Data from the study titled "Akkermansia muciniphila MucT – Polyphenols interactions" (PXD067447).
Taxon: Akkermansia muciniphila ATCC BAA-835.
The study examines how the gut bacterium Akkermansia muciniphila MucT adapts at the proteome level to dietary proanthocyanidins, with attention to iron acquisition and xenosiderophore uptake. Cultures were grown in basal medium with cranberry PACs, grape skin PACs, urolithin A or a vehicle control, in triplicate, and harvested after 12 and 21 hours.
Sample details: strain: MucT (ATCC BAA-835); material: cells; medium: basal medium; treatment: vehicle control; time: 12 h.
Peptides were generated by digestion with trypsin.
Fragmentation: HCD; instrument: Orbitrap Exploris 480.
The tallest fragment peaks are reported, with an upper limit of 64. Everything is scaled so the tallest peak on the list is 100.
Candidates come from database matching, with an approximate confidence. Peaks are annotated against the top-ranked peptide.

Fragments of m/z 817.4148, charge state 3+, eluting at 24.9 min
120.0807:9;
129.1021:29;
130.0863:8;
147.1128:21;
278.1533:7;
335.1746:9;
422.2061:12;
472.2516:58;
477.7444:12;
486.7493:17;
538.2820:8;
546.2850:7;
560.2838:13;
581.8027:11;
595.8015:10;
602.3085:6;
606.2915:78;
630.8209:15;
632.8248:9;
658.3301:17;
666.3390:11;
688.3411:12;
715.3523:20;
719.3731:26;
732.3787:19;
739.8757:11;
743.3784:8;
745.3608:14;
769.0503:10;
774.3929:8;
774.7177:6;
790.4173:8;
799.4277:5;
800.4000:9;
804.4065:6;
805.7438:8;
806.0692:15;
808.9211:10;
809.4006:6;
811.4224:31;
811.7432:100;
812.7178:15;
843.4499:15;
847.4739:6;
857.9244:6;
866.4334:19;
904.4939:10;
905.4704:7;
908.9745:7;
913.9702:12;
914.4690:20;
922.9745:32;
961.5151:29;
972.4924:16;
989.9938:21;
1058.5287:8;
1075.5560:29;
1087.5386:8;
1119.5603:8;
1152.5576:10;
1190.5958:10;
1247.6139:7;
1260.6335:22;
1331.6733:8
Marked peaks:
y1 +K	147.11
y2 +M	278.15
y3 +G	335.17
y4 +S	422.21
y6 +PS	606.29
y7 +L	719.37
y8 +K	847.47
y9 +G	904.49
y10 +G	961.52
y11 +N	1075.56
y11++	538.28
y12++ +Q	602.31
y13 +G	1260.63
y13++	630.82
y14 +A	1331.67
y14++	666.34
y15++ +F	739.88
y19++	989.99
b4	472.25
b5 +W	658.33
b6 +G	715.35
b7 +K	843.45
b8 +E	972.49
b8++	486.75
b9 +F	1119.56
b9++	560.28
b10 +A	1190.60
b10++	595.80
b11 +G	1247.61
b12++ +Q	688.34
b13++ +N	745.36
b16++ +GGK	866.43
b17++ +L	922.97
b20++ +PSS	1058.53
b22++ +GM	1152.56
y1-H2O	129.10
y1-NH3	130.09
b8-H2O++	477.74
b16-NH3++	857.92
b17-H2O++	913.97
b17-NH3++	914.47
parent-NH3+++	811.74
immonium F	120.08
Match: RISDWGKEFAGQNGGKLPSSGMK, confident
Intensity explained: 79%
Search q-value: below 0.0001
Organism: Akkermansia muciniphila